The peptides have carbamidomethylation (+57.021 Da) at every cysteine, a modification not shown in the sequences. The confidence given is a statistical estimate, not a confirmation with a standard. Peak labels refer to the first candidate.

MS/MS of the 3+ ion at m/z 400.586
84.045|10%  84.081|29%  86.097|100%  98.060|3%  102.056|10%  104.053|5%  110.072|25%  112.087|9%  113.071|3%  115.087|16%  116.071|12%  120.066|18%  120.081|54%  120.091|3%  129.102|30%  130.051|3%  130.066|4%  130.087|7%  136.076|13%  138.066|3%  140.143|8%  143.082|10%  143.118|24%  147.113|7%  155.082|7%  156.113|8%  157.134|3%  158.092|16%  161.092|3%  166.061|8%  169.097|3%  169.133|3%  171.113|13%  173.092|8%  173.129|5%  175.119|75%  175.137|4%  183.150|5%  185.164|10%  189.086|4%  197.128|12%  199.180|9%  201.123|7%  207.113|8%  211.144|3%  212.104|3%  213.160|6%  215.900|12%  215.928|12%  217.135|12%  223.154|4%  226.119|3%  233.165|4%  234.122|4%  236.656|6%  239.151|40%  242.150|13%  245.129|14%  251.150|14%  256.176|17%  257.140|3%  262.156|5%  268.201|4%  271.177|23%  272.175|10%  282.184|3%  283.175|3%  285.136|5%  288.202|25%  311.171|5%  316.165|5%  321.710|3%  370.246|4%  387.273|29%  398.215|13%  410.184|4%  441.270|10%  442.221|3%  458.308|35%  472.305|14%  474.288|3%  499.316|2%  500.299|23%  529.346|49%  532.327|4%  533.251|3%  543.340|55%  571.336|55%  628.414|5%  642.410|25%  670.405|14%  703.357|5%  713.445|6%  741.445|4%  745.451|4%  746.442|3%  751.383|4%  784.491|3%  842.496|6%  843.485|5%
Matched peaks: 175.119 (y1 +R); 288.202 (y2 +L); 387.273 (y3 +V); 458.308 (y4 +A); 529.346 (y5 +A); 628.414 (y6 +V); 256.176 (b2 +VR); 500.299 (b4 +PF); 571.336 (b5 +A); 670.405 (b6 +V); 741.445 (b7 +A); 158.092 (y1-NH3); 271.177 (y2-NH3); 370.246 (y3-NH3); 239.151 (b2-NH3); 120.081 (b2-NH3++); 472.305 (a4); 543.340 (a5); 642.410 (a6); 713.445 (a7); 115.087 (int(AA-CO)); 143.082 (int(AA)); 143.118 (int(AV-CO)); 171.113 (int(AV)); 185.164 (int(VL-CO)); 213.160 (int(VL)); 217.135 (int(PF-CO)); 242.150 (int(AVA)); 245.129 (int(PF)); 316.165 (int(PFA)); 86.097 (imm L/I); 112.087 (imm R-NH3)
Sequences that fit:
1. VRPFAVAAVLR with an M+1 precursor, 90%
Modifications: none
Molecular formula: C56H95N17O12
Theoretical neutral mass: 1197.7346 Da
Intensity explained: 63%

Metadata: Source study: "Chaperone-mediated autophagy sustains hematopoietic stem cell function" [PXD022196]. Species: Mus musculus. The sample: material: LSK cells (Lin- Sca-1+ c-Kit+ hematopoietic stem and progenitor cells); method: GeLC-MS/MS, Q Exactive HF, positive ion mode; fraction: gel band 04. Protein digestion was performed with trypsin.